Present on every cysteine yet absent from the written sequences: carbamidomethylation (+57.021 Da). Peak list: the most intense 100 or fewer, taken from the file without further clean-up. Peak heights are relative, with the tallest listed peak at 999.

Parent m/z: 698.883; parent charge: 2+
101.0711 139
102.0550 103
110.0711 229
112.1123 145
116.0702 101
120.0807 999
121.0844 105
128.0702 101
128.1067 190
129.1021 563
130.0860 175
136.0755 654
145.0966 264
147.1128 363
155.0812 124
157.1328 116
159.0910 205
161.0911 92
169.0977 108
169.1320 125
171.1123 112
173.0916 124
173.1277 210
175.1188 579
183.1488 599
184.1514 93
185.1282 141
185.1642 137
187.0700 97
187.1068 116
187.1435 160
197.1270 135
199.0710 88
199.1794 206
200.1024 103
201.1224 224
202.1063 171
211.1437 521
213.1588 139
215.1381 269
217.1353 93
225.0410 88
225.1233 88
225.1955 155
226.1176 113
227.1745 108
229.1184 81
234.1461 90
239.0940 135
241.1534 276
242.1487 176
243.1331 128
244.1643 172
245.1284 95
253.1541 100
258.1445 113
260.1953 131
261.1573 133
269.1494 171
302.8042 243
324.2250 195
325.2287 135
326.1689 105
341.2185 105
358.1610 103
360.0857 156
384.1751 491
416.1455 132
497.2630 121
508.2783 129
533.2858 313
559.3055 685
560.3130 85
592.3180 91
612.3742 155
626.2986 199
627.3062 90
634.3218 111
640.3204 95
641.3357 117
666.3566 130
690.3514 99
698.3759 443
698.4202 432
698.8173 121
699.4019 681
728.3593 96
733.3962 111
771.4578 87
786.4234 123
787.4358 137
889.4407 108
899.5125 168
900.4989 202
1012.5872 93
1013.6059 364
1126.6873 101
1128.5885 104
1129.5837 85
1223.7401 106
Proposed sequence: [Delta:H(2)C(2)]-IEDLELVPVESK - 90%
Mods: an acetaldehyde adduct on the N-terminus | Theoretical neutral mass: 1395.7497 Da | Taxon: Mus musculus | Residues whose order the peaks leave open: I1-E2, L6-V7, P8-E10
Identified fragments: 102.0550 imm(E); 112.1123 a1; 129.1021 y1-H2O; 130.0860 y1-NH3; 147.1128 y1; 234.1461 y2; 241.1534 a2; 269.1494 b2; 384.1751 b3; 497.2630 b4; 559.3055 y5; 560.3130 y5 isotope; 626.2986 b5; 627.3062 b5 isotope; 771.4578 y7; 900.4989 y8

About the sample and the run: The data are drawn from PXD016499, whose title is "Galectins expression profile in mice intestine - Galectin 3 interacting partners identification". The sample was prepared from Mus musculus. Sample details: strain: C57BL/6; material: jejunum enterocytes. The proteins were cleaved with trypsin. Spectra were acquired by HCD fragmentation.